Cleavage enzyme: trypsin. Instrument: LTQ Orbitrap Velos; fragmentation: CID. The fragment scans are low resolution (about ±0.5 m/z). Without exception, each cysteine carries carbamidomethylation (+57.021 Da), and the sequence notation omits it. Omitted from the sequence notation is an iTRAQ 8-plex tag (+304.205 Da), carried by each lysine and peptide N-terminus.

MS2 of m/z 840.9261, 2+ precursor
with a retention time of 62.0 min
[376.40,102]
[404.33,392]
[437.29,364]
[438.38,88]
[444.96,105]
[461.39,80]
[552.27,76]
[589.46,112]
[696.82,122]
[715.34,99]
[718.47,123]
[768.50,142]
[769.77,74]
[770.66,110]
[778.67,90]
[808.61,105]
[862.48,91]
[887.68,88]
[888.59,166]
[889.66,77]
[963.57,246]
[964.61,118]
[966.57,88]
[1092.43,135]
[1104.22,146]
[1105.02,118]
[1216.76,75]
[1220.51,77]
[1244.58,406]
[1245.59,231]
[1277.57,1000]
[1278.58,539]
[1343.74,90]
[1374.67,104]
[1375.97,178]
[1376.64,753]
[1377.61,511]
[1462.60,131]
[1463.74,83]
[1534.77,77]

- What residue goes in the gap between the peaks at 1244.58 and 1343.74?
  Subtraction gives 99.16, which matches the residue mass of valine (V) (99.07).

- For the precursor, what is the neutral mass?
  In daltons, 1679.838, from (m/z − 1.00728) × 2.

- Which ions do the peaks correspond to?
  a1 376.40; b1 404.33; y3 437.29; y3 isotope 438.38; b2 461.39; y4 552.27; b3 589.46; y5 715.34; b4 718.47; y6 862.48; y7 963.57; y7 isotope 964.61; b6 966.57; y8 1092.43; a8 1216.76; y9 1220.51; b8 1244.58; b8 isotope 1245.59; y10 1277.57; y10 isotope 1278.58; b9 1343.74

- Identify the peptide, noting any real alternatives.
  VGQETFYDVYR
ID confidence: very strong

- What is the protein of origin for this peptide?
  Ubiquinol-cytochrome c reductase complex assembly factor 5 (Uqcc5, A0A8I5ZY67, Rattus norvegicus), residues 44 to 54.